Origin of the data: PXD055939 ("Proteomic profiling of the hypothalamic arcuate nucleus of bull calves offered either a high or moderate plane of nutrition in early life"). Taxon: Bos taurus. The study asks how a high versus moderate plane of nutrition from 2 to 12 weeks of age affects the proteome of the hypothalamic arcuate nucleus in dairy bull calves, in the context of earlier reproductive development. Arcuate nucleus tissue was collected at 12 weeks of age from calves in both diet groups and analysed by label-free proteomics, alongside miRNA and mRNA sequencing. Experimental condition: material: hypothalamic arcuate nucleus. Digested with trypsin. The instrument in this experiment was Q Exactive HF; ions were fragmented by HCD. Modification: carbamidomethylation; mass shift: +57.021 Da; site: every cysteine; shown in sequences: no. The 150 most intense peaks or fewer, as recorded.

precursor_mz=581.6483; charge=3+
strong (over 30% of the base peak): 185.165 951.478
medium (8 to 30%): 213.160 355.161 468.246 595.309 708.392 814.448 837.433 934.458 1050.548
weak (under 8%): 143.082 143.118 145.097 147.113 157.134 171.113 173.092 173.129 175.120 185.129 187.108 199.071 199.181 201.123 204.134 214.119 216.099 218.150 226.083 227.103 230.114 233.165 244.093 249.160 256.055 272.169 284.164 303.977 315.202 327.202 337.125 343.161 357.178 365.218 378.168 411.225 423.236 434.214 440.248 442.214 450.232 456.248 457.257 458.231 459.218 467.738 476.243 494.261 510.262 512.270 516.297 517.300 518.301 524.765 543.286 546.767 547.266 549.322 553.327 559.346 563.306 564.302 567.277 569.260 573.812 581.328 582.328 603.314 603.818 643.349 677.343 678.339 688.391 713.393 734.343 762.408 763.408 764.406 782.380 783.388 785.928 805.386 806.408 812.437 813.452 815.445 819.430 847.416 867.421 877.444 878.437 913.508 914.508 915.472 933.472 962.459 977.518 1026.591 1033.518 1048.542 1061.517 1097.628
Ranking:
1. TAGLDTSALVTGLHASTK 90%
PTMs: none; Molecular formula: C74H127N21O27; Precursor error: +1.2 ppm; Intensity explained: 11%; Cleavages seen: 10 of 17; Taxon: Bos taurus; Neutral mass: 1741.923 Da; Residues whose order the peaks leave open: T1-A2, L4-D5, T6-S7, G12-L13, H14-T17
Fragment ions:
- 145.097: a2
- 147.113: y1
- 173.092: b2
- 230.114: b3
- 457.257: y9(2+)
- 458.231: b5
- 543.286: y5
- 549.322: y11(2+)
- 643.349: y13(2+)
- 713.393: y7
- 785.928: y16(2+)
- 812.437: y17-H2O(2+)
- 814.448: y8
- 815.445: y8 M+1
- 913.508: y9
- 914.508: y9 M+1
- 1026.591: y10
- 1097.628: y11